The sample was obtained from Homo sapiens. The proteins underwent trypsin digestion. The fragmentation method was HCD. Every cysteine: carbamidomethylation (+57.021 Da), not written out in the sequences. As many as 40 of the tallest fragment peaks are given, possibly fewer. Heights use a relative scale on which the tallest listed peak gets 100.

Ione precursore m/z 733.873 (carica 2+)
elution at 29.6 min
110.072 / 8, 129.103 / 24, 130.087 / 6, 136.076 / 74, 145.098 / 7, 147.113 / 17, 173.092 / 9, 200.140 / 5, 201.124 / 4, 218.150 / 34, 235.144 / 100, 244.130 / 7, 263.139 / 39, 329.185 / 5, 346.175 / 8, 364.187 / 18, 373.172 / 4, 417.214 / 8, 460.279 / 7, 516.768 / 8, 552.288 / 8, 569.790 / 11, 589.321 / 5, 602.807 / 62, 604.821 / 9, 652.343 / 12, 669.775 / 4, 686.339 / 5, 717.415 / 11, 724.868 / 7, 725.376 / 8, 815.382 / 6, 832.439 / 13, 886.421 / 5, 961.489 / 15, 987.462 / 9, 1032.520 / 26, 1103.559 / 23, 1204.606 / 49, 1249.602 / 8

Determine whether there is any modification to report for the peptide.
Nope.

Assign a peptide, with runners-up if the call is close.
YVTAAEDKELEAK
ID confidence: 99%

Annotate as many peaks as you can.
- 147.113: y1
- 218.150: y2
- 460.279: y4
- 589.321: y5
- 717.415: y6
- 832.439: y7
- 961.489: y8
- 1032.520: y9
- 516.768: y9^2+
- 1103.559: y10
- 552.288: y10^2+
- 1204.606: y11
- 602.807: y11^2+
- 652.343: y12^2+
- 263.139: b2
- 364.187: b3
- 1249.602: b11
- 129.103: y1-H2O
- 130.087: y1-NH3
- 200.140: y2-H2O
- 201.124: y2-NH3
- 329.185: y3-H2O
- 346.175: b3-H2O
- 417.214: b4-H2O
- 235.144: a2
- 724.868: precursor-H2O^2+
- 145.098: TA-CO internal
- 173.092: TA internal
- 244.130: DK internal
- 373.172: EDK internal
- 136.076: imm Y
- 725.376: precursor-H2O^2+ iso1

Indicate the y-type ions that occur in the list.
y1, y2, y4, y5, y6, y7, y8, y9, y10, y11 and y12.

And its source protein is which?
F-box DNA helicase 1 (FBH1, Q8NFZ0), residues 824 to 836.

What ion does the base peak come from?
Peak m/z 235.144 -> a2: the first 2 residues (YV), charge 1+, minus CO.